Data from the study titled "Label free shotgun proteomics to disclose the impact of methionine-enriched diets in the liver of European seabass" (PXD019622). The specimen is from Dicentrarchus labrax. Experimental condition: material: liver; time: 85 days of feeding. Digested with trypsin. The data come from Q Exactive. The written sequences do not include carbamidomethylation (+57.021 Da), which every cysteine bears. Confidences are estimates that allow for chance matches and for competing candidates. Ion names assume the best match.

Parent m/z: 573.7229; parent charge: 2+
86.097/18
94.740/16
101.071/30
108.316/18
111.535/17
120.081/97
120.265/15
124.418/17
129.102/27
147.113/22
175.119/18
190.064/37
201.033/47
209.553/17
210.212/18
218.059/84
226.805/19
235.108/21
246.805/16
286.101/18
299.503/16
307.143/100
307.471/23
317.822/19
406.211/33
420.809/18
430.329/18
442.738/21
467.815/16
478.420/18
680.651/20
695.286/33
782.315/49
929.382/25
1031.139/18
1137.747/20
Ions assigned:
mz,ion
147.11,y1
307.14,y2
406.21,y3
695.29,y5
782.32,y6
929.38,y7
218.06,b2
129.10,y1-H2O
190.06,a2
235.11,internal-FS
120.08,imm. F
First choice: GCFSCEVCK - 99%
Chemical formula: C45H71N13O16S3 | Theoretical neutral mass: 1145.4304 Da | Mass error: +0.7 ppm | Bonds covered: 6 of 8 | Measured neutral mass: 1145.431 Da